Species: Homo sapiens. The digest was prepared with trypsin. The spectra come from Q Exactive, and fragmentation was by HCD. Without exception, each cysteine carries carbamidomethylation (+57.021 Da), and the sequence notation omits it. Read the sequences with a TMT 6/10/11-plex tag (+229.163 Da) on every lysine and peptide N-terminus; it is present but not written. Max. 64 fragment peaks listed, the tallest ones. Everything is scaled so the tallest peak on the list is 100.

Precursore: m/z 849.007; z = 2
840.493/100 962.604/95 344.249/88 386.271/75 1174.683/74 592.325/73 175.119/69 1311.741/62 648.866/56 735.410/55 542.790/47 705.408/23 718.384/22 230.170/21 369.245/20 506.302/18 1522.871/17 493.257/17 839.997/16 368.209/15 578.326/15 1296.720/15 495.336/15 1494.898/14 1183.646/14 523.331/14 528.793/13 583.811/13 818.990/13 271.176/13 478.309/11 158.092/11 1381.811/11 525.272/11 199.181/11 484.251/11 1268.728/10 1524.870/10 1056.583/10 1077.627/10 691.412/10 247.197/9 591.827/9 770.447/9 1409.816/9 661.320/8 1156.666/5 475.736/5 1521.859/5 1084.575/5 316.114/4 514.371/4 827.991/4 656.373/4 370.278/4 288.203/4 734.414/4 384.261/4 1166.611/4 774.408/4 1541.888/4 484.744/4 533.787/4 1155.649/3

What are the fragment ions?
- y1+ +R, 175.12
- y2+ +L, 288.20
- y4+ +LL, 514.37
- y8+, 962.60
- y9+ +D, 1077.63
- y10+ +P, 1174.68
- y11+ +H, 1311.74
- y11++, 656.37
- b1+ +R, 386.27
- b2+ +H, 523.33
- b4+ +PD, 735.41
- b6++ +YS, 493.26
- b7+ +V, 1084.58
- b7++, 542.79
- b8+ +V, 1183.65
- b8++, 592.33
- b9+ +L, 1296.72
- b9++, 648.87
- b10+ +L, 1409.82
- b10++, 705.41
- y1-NH3+, 158.09
- y2-NH3+, 271.18
- y3-NH3+, 384.26
- y10-H2O+, 1156.67
- b2-NH3+, 506.30
- b4-NH3+, 718.38
- b6-H2O++, 484.25
- b6-NH3++, 484.74
- b7-H2O++, 533.79
- b8-NH3+, 1166.61
- b8-NH3++, 583.81
- a2+, 495.34
- a7+, 1056.58
- a8+, 1155.65
- a9+, 1268.73
- a10+, 1381.81
- precursor-H2O++, 840.00
- precursor-NH3++, 840.49
- internal PDYSVV, 661.32
- intact tag, 230.17

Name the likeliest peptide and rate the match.
RHPDYSVVLLLR
How sure: almost certain
Alternatives: none close

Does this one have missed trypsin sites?
Cleavage was missed after R1, for a total of 1.

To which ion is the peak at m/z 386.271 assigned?
The ion at m/z 386.271 is b1+, corresponding to the first residue (R), charge 1+.

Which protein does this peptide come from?
Albumin (ALB, P02768), residues 361 to 372.